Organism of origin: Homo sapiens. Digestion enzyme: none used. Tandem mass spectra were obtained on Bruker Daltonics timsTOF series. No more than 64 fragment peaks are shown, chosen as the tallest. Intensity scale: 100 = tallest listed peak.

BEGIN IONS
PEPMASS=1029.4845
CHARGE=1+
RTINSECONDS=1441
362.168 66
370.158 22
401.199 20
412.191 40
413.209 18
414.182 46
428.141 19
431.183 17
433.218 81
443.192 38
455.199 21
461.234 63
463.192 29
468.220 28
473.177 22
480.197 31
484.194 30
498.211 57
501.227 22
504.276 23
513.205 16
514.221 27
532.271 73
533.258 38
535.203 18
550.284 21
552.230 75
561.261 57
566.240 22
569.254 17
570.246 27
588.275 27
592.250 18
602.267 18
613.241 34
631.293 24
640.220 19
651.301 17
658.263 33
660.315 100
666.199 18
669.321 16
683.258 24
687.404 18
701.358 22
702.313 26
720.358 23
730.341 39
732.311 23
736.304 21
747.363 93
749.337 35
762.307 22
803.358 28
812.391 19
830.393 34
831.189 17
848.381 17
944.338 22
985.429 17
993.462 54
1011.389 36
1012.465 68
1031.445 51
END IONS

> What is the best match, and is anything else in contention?
* FVDVAQSTY	0.99

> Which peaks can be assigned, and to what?
- b3+, 362.168
- y3+, 370.158
- b4+, 461.234
- y4-H2O+, 480.197
- y4+, 498.211
- a5+, 504.276
- b5+, 532.271
- y5-NH3+, 552.230
- y5+, 569.254
- y6-NH3+, 651.301
- b6+, 660.315
- b7-NH3+, 730.341
- b7+, 747.363
- b8-H2O+, 830.393
- b8+, 848.381
- p-NH3+, 1012.465